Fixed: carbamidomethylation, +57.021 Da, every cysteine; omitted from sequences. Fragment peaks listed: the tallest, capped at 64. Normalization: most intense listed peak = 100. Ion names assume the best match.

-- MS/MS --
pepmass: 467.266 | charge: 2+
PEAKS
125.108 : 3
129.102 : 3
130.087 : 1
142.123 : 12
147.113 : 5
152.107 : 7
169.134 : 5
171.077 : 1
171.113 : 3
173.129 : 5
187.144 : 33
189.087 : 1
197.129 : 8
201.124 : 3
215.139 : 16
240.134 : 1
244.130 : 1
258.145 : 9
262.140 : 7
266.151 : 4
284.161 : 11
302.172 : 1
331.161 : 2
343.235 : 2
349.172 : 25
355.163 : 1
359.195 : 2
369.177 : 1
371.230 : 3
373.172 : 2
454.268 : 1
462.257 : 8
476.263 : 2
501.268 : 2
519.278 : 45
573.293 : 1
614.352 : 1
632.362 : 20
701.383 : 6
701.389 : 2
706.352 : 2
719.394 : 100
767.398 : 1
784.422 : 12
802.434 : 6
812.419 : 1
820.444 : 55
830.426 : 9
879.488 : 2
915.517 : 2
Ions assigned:
y_1-H2O 129.102
y_1-NH3 130.087
y_1 147.113
internal-TS-H2O 171.077
internal-LG 171.113
internal-SL-CO 173.129
a_2 187.144
internal-TS 189.087
b_2-H2O 197.129
internal-SL 201.124
b_2 215.139
internal-SLG-H2O 240.134
y_2-H2O 244.130
internal-SLG 258.145
y_2 262.140
b_3-H2O 284.161
b_3 302.172
y_3-H2O 331.161
y_3 349.172
internal-TSLG 359.195
internal-SLGL 371.230
internal-GLSD 373.172
b_5-H2O 454.268
y_4 462.257
y_5-H2O 501.268
y_5 519.278
y_6-H2O 614.352
y_6 632.362
y_7-H2O 701.383
y_7 719.394
y_8-H2O 802.434
y_8 820.444
Proposed sequence: LTSLGLSDK - 0.99
Mods: none
Elemental formula: C40H72N10O15
Cleavages seen: 8 of 8
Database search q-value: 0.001
From protein: Dipeptidyl peptidase 3 (LOC113495042, A0A7E5VMK3)
Protein positions: 205-213
Residues the ladder does not order: none

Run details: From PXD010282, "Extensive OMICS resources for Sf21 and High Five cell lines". Organisms in this study: Spodoptera frugiperda and Trichoplusia ni. The enzyme used for digestion was trypsin. Fragment m/z values are singly charged equivalents where a charge could be assigned, and as recorded otherwise.